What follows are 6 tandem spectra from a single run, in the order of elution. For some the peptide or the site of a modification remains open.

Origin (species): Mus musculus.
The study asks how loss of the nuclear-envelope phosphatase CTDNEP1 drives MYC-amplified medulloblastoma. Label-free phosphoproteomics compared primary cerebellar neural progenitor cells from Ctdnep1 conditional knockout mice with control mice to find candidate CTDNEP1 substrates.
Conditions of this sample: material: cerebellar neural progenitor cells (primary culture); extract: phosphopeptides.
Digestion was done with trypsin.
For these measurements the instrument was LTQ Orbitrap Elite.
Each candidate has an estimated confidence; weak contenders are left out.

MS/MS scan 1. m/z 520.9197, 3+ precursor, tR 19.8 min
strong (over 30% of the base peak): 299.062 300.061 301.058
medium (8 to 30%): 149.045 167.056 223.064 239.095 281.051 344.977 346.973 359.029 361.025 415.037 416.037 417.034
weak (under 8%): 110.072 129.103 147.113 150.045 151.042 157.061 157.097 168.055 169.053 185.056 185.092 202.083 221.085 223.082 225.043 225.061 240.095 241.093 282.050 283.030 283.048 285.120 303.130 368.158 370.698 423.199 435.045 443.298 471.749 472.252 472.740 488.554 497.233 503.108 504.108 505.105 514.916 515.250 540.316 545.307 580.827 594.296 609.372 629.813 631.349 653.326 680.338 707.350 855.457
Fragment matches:
ion	m/z
y1 +K	147.113
y4 +PAK	443.298
y6 +PS[+79.9663]	707.350
y10²⁺	594.296
y11²⁺ +A	629.813
y12²⁺ +T	680.338
b2 +SN	202.083
b3 +T	303.130
y1-H2O	129.103
y6-H3PO4	609.372
y10-H3PO4²⁺	545.307
y11-H3PO4²⁺	580.827
y12-H3PO4²⁺	631.349
b2-NH3	185.056
b3-H2O	285.120
prec-H2O³⁺	514.916
immonium H	110.072
Call: SNTATEHIPS[+79.9663]PAKK
Estimated confidence: 90%
Other contenders: none found
Bond coverage: 6 of 13 | From protein: Hydroxymethylglutaryl-CoA synthase, cytoplasmic (Hmgcs1, Q8JZK9) | Protein positions: 486-499 | Species: Mus musculus

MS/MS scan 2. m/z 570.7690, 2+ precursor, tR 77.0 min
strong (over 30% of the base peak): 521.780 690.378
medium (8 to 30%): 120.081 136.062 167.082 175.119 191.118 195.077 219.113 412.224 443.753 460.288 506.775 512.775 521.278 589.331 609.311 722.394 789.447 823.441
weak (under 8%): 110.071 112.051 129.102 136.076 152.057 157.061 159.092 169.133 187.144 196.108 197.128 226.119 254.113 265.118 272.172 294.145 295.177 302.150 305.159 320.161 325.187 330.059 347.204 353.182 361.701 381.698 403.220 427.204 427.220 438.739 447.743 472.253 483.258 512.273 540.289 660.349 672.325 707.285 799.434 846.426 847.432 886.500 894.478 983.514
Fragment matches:
ion	m/z
y1 +R	175.119
y3 +TA	347.204
y4 +L	460.288
y5 +E	589.331
y6 +T	690.378
y7 +V	789.447
y8 +P	886.500
y8²⁺	443.753
b2-H3PO4	157.061
b3-H3PO4	254.113
b4-H3PO4	353.182
prec-H3PO4²⁺	521.780
int. PV-CO	169.133
int. PV	197.128
int. PVTE	427.220
Call: SS[+79.9663]PVTELTAR
Estimated confidence: 80%
Other contenders: S[+79.9663]SPVTELTAR, 20%
From protein: Serine/arginine repetitive matrix protein 2 (Srrm2, Q8BTI8) | Protein positions: 1067-1076 | Species: Mus musculus

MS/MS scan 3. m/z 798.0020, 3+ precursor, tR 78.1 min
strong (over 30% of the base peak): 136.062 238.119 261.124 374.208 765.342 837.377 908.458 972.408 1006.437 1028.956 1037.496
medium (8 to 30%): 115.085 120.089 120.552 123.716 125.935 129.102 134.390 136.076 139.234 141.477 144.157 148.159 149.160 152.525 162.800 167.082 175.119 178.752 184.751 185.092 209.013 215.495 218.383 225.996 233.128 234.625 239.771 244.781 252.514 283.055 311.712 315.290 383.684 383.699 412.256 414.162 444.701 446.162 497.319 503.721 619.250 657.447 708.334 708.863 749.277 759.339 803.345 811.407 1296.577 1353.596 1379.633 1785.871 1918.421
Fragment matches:
ion	m/z
y1 +R	175.119
y6	708.334
y7 +E	837.377
y9 +SL	1037.496
y12 +SGD	1296.577
y13 +G	1353.596
y15²⁺ +HD	803.345
y19²⁺	972.408
y20²⁺ +L	1028.956
b2-H3PO4	167.082
b3-H3PO4	238.119
prec-H3PO4³⁺	765.342
Call: S[+79.9663]PALGSGHHDGSGDSLEMSSLDR
Estimated confidence: 90%
Other contenders: none found
Bond coverage: 9 of 22

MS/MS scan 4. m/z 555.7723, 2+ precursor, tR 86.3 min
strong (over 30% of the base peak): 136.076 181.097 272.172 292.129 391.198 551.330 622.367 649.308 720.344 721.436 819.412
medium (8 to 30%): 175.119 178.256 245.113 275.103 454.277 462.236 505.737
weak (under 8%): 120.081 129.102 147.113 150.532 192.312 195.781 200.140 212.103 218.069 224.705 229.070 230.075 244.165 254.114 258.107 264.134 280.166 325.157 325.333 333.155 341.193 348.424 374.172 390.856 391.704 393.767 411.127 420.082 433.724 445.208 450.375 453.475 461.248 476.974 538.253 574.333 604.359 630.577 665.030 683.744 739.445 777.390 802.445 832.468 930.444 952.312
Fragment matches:
ion	m/z
y1 +R	175.119
y2 +P	272.172
y5 +PLS[+79.9663]	649.308
y5²⁺	325.157
y6 +A	720.344
y7 +V	819.412
b2 +YQ	292.129
b3 +V	391.198
b4 +A	462.236
y3-H3PO4	341.193
y4-H3PO4	454.277
y5-H3PO4	551.330
y6-H3PO4	622.367
y7-H3PO4	721.436
y8-NH3	930.444
b2-NH3	275.103
b3-NH3	374.172
b4-NH3	445.208
a2	264.134
immonium Y	136.076
Call: YQVAPLS[+79.9663]PR
Estimated confidence: 99%
Other contenders: none found
Bond coverage: 5 of 8 | From protein: Disks large-associated protein 5 (Dlgap5, Q8K4R9) | Protein positions: 322-330 | Species: Mus musculus

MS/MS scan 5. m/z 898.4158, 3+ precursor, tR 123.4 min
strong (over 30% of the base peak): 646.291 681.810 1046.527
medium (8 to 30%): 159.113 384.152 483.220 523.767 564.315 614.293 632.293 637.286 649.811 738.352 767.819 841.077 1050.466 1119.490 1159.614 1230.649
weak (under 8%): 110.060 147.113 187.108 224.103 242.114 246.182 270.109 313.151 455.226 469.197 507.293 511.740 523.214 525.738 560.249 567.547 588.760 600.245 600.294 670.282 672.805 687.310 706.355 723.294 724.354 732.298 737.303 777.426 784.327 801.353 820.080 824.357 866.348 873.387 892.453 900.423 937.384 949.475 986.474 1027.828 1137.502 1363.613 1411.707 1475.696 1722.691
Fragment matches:
ion	m/z
y9	866.348
y10 +A	937.384
y11 +L	1050.466
b13	1475.696
b13²⁺	738.352
Call: EERLAPLQQS[+79.9663]ATAPALATGC[+57.0215]SSGSNP
Estimated confidence: 35%
Other contenders: EERLAPLQQSAT[+79.9663]APALATGC[+57.0215]SSGSNP, 25%; none of these, 40%

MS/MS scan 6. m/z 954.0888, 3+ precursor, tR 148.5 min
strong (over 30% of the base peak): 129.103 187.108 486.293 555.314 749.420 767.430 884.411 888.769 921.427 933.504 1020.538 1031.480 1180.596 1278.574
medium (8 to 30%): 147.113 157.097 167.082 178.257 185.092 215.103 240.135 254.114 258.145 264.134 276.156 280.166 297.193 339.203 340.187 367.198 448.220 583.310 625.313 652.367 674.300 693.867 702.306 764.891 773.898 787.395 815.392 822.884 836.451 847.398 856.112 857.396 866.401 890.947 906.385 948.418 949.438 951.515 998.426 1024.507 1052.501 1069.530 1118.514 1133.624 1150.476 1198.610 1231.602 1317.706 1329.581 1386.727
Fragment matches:
ion	m/z
y1 +K	147.113
y2 +E	276.156
y4 +PI	486.293
y7 +PPS[+79.9663]	847.398
y9 +PS	1031.480
y10 +S	1118.514
y11 +L	1231.602
b2 +DV	215.103
b6	702.306
b7 +L	815.392
b10 +S[+79.9663]PA	1150.476
b11 +K	1278.574
y1-H2O	129.103
y2-H2O	258.145
y5-H3PO4	555.314
y6-H3PO4	652.367
y7-H3PO4	749.420
y8-H3PO4	836.451
y9-H3PO4	933.504
y10-H3PO4	1020.538
y11-H3PO4	1133.624
y13-H3PO4	1317.706
y17-H3PO4²⁺	890.947
b8-H3PO4	884.411
b10-H3PO4	1052.501
b11-H3PO4	1180.596
b12-H3PO4²⁺	674.300
b15-H3PO4²⁺	822.884
b16-H3PO4²⁺	866.401
b16-H2O²⁺	906.385
b18-H2O²⁺	998.426
a2	187.108
a7	787.395
prec-H3PO4³⁺	921.427
prec-NH3³⁺	948.418
int. PS-CO	157.097
int. PS-H2O	167.082
int. PS	185.092
int. PAK	297.193
int. PIE	340.187
Call: DVSDERLS[+79.9663]PAKS[+79.9663]PSLSPSPPS[+79.9663]PIEK
Estimated confidence: 95%
Other contenders: none found
Bond coverage: 12 of 24 | From protein: Microtubule-associated protein 1B (Map1b, P14873) | Protein positions: 1240-1264 | Species: Mus musculus